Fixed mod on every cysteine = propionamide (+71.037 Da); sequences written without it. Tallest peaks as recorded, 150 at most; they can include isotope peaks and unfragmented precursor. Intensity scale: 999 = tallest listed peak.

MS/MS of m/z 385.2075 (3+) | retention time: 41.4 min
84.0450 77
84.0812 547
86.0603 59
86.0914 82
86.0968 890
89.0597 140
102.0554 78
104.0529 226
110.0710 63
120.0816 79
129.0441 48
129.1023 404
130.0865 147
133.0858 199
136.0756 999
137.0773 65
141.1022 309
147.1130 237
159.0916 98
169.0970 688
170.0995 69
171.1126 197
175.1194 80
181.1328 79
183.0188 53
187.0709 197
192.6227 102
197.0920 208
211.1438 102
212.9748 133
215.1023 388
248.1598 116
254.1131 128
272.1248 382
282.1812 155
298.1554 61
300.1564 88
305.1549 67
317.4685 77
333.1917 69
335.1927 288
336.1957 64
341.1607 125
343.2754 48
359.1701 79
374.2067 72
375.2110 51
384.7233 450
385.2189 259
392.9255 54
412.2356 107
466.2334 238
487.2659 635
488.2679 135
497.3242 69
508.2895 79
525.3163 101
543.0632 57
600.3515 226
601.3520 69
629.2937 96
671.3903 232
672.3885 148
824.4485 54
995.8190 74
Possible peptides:
1. KWPLYMSTK (very high)
Mods: none
Precursor error: +0.4 ppm
Matched intensity: 41%
Bonds covered: 6 of 8
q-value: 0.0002
Protein: Isocitrate dehydrogenase [NADP], mitochondrial (IDH2, Q04467)
Precursor neutral mass: 1152.601 Da
Order taken from the database: K1-P3
Fragment matches:
ion	m/z
immonium K-NH3	84.08
immonium L/I	86.10
immonium M	104.05
y1-H2O+	129.10
y1-NH3+	130.09
immonium Y	136.08
immonium Y iso1	137.08
y1+	147.11
y3-H2O++	159.09
y2+	248.16
b2-NH3+	298.16
y3+	335.19
y3+ iso1	336.20
internal-PLY	374.21
b3+	412.24
y4+	466.23
a4+	497.32
b4-NH3+	508.29
b4+	525.32
y5+	629.29

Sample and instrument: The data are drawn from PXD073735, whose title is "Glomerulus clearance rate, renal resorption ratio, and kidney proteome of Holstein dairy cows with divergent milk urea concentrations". The sample analysed here came from Bos taurus. Sample conditions: strain: German Holstein; material: kidney cortex and medulla; medium: total mixed ration, 15% crude protein. Proteins were digested with trypsin. Acquisition was done on Q Exactive HF.